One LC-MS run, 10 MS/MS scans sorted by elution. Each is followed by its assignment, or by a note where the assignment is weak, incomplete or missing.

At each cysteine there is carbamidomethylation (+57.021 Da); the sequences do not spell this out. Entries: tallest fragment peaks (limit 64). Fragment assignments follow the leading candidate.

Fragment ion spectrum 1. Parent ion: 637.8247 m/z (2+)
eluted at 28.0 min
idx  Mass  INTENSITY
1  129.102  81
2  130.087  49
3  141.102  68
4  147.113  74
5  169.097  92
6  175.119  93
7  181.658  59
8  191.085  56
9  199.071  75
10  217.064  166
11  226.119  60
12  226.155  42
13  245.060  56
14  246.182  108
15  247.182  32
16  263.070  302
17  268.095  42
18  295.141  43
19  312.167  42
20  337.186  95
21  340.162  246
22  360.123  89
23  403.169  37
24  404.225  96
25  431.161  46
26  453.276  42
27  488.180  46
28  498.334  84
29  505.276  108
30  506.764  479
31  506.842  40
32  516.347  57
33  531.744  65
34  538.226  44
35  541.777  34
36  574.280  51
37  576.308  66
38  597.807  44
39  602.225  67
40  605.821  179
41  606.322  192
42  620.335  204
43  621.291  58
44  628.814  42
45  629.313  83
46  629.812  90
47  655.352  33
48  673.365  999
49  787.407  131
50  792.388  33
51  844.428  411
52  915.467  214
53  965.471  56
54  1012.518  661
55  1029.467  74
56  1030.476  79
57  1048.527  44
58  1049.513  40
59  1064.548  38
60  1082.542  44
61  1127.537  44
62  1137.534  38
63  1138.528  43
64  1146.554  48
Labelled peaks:
  340.16 y6++
  246.18 y2
  337.19 b3-H2O
  629.81 prec-NH3++ M+1
  629.31 prec-NH3++
  129.10 y1-H2O
  1030.48 b9 M+1
  147.11 y1
  1029.47 b9
  965.47 b9-CH4SO
  130.09 y1-NH3
  1146.55 y10
  628.81 prec-H2O++
  226.16 b2
  1049.51 y9
  792.39 y7
Rank 1: KPEQLGM(ox)NDVK (prob. 0.90)
Probable second peptide in the scan: M(ox)DPAGNPATGTAR (2+, m/z 637.79): y1 175.12, b2 263.07, b3 360.12, y4 404.23, b4 431.16, b5 488.18, y5 505.28, y6 576.31, b6 602.23, y7 673.37, y8 787.41, y9 844.43, y10 915.47, y11 1012.52

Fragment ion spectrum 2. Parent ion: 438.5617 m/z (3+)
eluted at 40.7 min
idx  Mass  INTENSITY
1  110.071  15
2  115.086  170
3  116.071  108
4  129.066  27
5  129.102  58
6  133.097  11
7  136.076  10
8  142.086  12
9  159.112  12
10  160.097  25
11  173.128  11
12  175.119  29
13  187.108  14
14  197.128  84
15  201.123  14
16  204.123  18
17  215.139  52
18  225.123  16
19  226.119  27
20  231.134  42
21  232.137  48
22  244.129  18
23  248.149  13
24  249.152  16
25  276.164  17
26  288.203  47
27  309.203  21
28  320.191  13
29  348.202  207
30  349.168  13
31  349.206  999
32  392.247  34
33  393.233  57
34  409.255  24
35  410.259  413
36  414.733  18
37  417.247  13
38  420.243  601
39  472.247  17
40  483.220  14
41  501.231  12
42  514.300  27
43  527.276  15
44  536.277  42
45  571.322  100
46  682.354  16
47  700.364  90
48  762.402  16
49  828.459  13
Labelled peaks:
  571.32 y5
  700.36 y6
  215.14 a2
  288.20 y2
  536.28 y10++
  175.12 y1
  514.30 y4
  414.73 y7++
  472.25 y8++
  682.35 y6-H2O
  225.12 b2-H2O
  527.28 y10-H2O++
  828.46 y7
  417.25 y3
Rank 1: EIGADKEGPELR (prob. 0.90)

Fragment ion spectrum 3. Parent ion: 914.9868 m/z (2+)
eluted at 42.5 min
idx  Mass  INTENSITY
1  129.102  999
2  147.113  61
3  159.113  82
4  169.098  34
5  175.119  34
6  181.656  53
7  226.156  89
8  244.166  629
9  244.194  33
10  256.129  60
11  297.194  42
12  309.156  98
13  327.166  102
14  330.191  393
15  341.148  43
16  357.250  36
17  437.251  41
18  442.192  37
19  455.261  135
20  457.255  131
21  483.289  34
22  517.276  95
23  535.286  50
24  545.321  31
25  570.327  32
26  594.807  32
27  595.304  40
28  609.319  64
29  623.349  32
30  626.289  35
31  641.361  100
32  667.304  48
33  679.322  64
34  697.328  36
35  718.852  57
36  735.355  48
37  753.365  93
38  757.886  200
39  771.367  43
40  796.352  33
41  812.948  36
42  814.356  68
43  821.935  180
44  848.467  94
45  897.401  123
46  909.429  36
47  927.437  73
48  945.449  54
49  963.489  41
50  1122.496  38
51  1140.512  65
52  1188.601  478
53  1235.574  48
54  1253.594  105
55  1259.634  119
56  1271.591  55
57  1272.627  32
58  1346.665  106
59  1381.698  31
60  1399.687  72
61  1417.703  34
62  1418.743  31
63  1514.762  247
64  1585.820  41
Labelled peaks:
  129.10 y1-H2O
  244.17 y2
  1188.60 y11
  1514.76 y15
  757.89 y15++
  821.94 y16++
  1259.63 y12
  1346.67 y13
  327.17 PASA internal
  641.36 b7
  848.47 y8
  226.16 y2-H2O
  159.11 a2
  1399.69 y14-H2O
  147.11 y1
  256.13 PAS internal
  297.19 b3-H2O
  1585.82 b16
  963.49 y9
  595.30 y11++ M+1
  442.19 PQDT internal
  357.25 y3
  169.10 b2-H2O
  1417.70 y14
  483.29 b5
  594.81 y11++
  623.35 b7-H2O
  570.33 b6
  545.32 y5
Rank 1: SVKPASAPQDTTTSTIPK (prob. 0.99)

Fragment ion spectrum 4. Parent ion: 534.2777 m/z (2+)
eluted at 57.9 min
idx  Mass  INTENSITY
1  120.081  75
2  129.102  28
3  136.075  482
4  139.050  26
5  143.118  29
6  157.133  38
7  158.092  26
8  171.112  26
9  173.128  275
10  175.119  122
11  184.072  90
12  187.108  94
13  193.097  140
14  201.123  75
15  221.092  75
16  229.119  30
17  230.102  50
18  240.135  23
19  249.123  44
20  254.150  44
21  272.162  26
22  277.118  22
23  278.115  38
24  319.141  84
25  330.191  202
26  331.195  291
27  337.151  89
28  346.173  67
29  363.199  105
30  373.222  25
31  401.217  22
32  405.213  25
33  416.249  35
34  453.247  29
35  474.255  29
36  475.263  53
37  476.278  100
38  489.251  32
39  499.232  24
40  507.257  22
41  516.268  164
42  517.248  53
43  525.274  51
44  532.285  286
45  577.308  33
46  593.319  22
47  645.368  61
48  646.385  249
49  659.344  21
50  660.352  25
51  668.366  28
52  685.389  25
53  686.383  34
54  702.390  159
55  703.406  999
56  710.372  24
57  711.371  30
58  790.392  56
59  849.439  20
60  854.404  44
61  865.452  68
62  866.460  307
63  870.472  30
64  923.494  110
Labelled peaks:
  703.41 y7
  136.08 immonium Y
  866.46 y8
  173.13 LS-CO internal
  646.39 y6
  516.27 y5-NH3
  193.10 GY-CO internal
  175.12 y1
  923.49 y9
  363.20 y3
  476.28 y4
  184.07 b3-H2O
  201.12 LS internal
  221.09 GY internal
  346.17 y3-NH3
  517.25 b6-H2O
  525.27 prec-H2O++
  278.12 GYG internal
  686.38 y7-NH3
  453.25 y9-H2O++
  143.12 GL-CO internal
  158.09 y1-NH3
  171.11 GL internal
  685.39 y7-H2O
  849.44 y8-NH3
Rank 1: GSGYGLGLSTR (prob. 0.99)

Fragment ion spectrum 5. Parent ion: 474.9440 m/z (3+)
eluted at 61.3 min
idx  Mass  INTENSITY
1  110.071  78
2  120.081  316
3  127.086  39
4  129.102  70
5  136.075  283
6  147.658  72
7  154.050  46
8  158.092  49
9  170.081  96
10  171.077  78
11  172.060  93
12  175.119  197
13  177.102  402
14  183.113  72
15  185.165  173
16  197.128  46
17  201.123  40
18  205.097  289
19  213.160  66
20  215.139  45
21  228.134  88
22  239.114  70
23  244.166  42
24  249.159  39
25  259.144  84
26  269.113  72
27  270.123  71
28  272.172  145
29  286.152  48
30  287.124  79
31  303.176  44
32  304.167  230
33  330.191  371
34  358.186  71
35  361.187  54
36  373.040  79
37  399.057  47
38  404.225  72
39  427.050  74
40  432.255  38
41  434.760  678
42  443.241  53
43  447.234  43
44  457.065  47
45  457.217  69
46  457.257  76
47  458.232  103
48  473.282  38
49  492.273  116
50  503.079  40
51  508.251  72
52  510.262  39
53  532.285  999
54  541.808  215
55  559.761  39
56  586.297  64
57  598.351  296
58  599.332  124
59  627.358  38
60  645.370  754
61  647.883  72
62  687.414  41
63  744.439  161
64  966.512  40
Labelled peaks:
  434.76 y7++
  598.35 y10++
  541.81 y9++
  175.12 y1
  599.33 y5
  492.27 y8++
  228.13 b3
  647.88 y11++
  158.09 y1-NH3
  286.15 y2-NH3
  303.18 y2
  966.51 y8-NH3
  432.26 y11+++
Rank 1: GAVLVDIRPQAQR (prob. 0.99)
Probable second peptide in the scan: GFVLGATAGR (2+, m/z 474.77): b2 205.10, b3 304.17, y4 404.23, y6 532.29, y7 645.37, y8 744.44

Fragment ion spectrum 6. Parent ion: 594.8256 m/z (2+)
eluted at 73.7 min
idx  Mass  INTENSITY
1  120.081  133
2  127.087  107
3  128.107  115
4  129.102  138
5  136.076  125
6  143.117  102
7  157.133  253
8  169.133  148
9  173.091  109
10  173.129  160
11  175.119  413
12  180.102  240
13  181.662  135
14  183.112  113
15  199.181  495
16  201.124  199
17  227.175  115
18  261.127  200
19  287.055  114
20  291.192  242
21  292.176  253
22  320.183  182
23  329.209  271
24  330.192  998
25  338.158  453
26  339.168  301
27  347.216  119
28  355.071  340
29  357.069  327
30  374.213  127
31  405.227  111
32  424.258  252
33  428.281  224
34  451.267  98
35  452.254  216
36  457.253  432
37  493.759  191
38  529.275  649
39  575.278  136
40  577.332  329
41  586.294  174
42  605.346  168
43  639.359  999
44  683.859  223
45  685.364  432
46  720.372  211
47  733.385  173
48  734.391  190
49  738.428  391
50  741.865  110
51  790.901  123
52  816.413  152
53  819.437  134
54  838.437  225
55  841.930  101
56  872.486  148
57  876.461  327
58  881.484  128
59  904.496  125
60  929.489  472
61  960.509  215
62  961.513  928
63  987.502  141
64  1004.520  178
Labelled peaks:
  175.12 y1
  876.46 y8
  157.13 a2
  452.25 b5-NH3
  720.37 y6
  493.76 y9-H2O++
  1004.52 y9
  605.35 y5
  987.50 y9-NH3
  819.44 y7
  405.23 y3
  451.27 b5-H2O
Rank 1: AIQGVDSIVMR (prob. 0.95)
Probable second peptide in the scan: LM(ox)LMVEPGAGR (2+, m/z 595.31): b2 261.13, b3 374.21, y5 457.25, y6 586.29, y7 685.36, y9 929.49

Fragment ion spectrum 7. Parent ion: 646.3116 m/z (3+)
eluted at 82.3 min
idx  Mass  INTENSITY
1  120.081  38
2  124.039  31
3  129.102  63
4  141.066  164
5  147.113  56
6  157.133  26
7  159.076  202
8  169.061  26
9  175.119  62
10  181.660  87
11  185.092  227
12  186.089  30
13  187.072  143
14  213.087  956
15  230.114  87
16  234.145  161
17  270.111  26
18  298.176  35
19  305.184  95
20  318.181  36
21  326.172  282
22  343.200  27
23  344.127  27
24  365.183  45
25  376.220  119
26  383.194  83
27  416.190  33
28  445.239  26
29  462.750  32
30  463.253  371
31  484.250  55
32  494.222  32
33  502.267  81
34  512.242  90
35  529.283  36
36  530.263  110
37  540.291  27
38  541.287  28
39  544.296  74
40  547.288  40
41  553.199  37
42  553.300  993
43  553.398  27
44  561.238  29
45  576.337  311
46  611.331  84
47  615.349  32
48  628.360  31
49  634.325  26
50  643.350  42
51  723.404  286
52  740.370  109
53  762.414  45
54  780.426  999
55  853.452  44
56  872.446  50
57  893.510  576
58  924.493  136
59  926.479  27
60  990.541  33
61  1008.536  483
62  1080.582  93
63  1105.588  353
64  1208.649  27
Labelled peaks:
  924.49 y8
  740.37 y6
  1080.58 y10
  611.33 y5
  175.12 y1
  853.45 y7
  462.75 y8++
  186.09 b2
  540.29 y4
  1208.65 y11
  169.06 b2-NH3
Rank 1: ANPDMEAQGVAIEAHLDR (prob. 0.90)
Probable second peptide in the scan: GEPDLGFISAASK (2+, m/z 646.33): y1 147.11, b2 187.07, y2 234.15, y3 305.18, y4 376.22, y5 463.25, y6 576.34, y7 723.40, y8 780.43, y9 893.51, y10 1008.54, y11 1105.59

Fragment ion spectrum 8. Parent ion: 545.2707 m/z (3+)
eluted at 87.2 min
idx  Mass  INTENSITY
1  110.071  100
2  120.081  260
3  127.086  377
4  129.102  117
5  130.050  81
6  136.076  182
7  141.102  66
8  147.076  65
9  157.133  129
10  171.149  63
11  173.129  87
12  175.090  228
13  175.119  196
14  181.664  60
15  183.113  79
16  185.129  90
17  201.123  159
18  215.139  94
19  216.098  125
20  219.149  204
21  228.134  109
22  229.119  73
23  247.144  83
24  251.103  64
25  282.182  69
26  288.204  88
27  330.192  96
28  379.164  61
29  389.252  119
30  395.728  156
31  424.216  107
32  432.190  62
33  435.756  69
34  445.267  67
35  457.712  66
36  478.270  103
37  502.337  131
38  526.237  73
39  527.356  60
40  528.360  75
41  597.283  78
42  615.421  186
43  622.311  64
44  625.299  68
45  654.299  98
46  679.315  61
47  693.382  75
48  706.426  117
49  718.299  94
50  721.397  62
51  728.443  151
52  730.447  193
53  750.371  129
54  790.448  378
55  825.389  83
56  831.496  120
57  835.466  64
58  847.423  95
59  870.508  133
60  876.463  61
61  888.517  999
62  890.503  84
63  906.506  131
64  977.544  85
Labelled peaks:
  120.08 immonium F
  219.15 a2
  136.08 immonium Y
  110.07 immonium H
  825.39 y8
  247.14 b2
  130.05 y1-NH3
  526.24 y5
  625.30 b5
  147.08 y1
  679.32 b6-NH3
Rank 1: FVSQYAIDLAHNAGQ (prob. 0.90)
Probable second peptide in the scan: AMGTDLLTIR (2+, m/z 545.80): y1 175.12, y2 288.20, y3 389.25, y4 502.34, y5 615.42, y6 730.45, y7 831.50, y8 888.52

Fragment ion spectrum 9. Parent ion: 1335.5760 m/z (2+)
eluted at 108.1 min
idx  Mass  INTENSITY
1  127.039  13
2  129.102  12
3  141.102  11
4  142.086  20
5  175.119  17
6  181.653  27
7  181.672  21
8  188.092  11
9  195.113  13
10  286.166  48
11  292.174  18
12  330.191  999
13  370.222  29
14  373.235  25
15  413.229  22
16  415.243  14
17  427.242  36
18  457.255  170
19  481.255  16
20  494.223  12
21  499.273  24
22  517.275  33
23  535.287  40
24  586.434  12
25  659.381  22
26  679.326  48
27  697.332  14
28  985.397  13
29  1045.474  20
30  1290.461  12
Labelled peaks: nothing assigned
Rank 1: no confident match

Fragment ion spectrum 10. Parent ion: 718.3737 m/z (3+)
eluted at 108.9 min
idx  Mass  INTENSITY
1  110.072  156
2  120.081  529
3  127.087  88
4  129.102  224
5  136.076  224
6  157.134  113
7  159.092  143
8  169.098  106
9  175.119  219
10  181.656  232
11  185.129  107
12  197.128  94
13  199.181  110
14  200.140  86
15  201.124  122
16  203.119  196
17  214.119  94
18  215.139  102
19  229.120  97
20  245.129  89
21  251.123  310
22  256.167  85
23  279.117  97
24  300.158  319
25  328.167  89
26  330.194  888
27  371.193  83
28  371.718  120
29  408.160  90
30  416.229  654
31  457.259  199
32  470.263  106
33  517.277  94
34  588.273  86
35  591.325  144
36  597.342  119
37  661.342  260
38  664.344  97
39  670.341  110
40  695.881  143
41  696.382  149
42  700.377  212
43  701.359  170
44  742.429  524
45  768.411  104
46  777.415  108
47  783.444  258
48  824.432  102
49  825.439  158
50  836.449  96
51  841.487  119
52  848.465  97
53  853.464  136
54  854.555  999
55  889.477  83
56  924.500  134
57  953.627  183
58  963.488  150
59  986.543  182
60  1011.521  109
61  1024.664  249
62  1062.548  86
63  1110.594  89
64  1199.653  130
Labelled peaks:
  416.23 y4
  120.08 immonium F
  251.12 a2
  175.12 y1
  986.54 y10
  110.07 immonium H
  696.38 y14++ M+1
  695.88 y14++
  768.41 y8-H2O
  279.12 b2
  408.16 b3
  245.13 y2-NH3
  588.27 y6
  256.17 VVG internal
  371.19 VVGD internal
Rank 1: FMELLEPAVHSIVVGDPGSR (prob. 0.90)

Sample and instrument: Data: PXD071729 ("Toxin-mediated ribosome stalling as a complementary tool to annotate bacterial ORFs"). organism=Mycobacterium tuberculosis H37Rv. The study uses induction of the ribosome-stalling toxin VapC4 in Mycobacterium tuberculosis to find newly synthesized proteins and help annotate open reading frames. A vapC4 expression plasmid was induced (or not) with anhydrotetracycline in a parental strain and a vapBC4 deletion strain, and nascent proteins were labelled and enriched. For digestion, trypsin was used. Which instrument? Orbitrap Eclipse.